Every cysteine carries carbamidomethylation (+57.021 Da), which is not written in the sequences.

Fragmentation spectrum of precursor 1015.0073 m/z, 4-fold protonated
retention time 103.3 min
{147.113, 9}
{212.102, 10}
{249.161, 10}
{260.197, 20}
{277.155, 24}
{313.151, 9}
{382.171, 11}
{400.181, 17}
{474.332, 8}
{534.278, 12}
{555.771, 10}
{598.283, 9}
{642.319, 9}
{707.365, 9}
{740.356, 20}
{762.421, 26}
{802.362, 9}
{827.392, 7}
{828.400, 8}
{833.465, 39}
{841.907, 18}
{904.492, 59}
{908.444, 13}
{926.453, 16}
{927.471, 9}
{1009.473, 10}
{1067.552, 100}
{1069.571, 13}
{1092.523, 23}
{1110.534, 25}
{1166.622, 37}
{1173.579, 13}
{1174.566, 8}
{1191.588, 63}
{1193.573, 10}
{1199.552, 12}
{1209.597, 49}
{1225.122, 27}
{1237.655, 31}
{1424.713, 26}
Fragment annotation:
147.113: y1
212.102: PN internal
249.161: a2
260.197: y2
277.155: b2
313.151: PNT internal
400.181: PNTS internal
474.332: y4
534.278: y9 2+
598.283: PNTSPT internal
707.365: b6
762.421: y6
833.465: y7
904.492: y8
1009.473: b9
1067.552: y9
1092.523: b10-H2O
1110.534: b10
1166.622: y10
1191.588: b11-H2O
1209.597: b11
1225.122: y24 2+
1237.655: y11
1424.713: y28 2+
Possible peptides:
1. IYISETSTNTVPNTSPTAASVSADLNGQAVYAACQTILK [high]
Mods: only the fixed ones; Elemental formula: C174H282N46O63S; Precursor error: +0.1 ppm; Bonds covered: 15 of 38; Organism: Homo sapiens; Neutral mass: 4056.000 Da

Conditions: The origin of the sample is Homo sapiens. Proteins were cut into peptides with trypsin. Fragmentation: HCD.